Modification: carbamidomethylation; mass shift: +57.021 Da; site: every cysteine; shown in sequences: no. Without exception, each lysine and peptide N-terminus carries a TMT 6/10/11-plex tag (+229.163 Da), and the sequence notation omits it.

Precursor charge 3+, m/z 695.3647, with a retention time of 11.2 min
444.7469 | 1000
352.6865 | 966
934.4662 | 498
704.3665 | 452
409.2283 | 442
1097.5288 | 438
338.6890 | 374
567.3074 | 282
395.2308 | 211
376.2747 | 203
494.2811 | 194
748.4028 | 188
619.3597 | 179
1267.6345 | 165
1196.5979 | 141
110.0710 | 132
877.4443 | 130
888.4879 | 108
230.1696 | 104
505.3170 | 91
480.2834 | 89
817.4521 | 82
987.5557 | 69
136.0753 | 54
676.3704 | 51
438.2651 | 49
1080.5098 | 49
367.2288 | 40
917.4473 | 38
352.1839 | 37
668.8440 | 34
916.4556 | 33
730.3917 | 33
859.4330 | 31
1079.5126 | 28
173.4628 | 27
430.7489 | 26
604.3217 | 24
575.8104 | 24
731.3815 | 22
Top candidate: HAEHIAVYGEENEK [0.99]
Mods: only the fixed ones
Formula: C86[13C]8H144N22[15N]2O29
Theoretical neutral mass: 2083.0740 Da
Mass error: -0.8 ppm
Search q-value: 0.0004
Observed mass: 2083.072 Da
Order not fixed by the main ion series: none
Annotation: 110.07 = imm. H | 136.08 = imm. Y | 230.17 = intact tag | 352.69 = b4(2+) | 367.23 = b1 | 376.27 = y1 | 409.23 = b5(2+) | 438.27 = b2 | 444.75 = b6(2+) | 494.28 = b7(2+) | 505.32 = y2 | 567.31 = b3 | 575.81 = b8(2+) | 604.32 = b9(2+) | 619.36 = y3 | 668.84 = b10(2+) | 676.37 = a4 | 704.37 = b4 | 730.39 = y4-H2O | 731.38 = y4-NH3 | 748.40 = y4 | 817.45 = b5 | 859.43 = y13(2+) | 877.44 = y5 | 888.49 = b6 | 916.46 = y6-H2O | 917.45 = y6-NH3 | 934.47 = y6 | 987.56 = b7 | 1079.51 = y7-H2O | 1080.51 = y7-NH3 | 1097.53 = y7 | 1196.60 = y8 | 1267.63 = y9

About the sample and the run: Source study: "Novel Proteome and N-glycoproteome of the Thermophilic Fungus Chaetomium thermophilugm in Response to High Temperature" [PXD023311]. Sampled organism(s): Thermochaetoides thermophila. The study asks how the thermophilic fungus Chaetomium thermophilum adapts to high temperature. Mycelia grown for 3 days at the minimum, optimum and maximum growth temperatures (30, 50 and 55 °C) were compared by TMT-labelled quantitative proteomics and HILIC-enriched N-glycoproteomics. Digested with trypsin. Measured on Q Exactive Plus (HCD).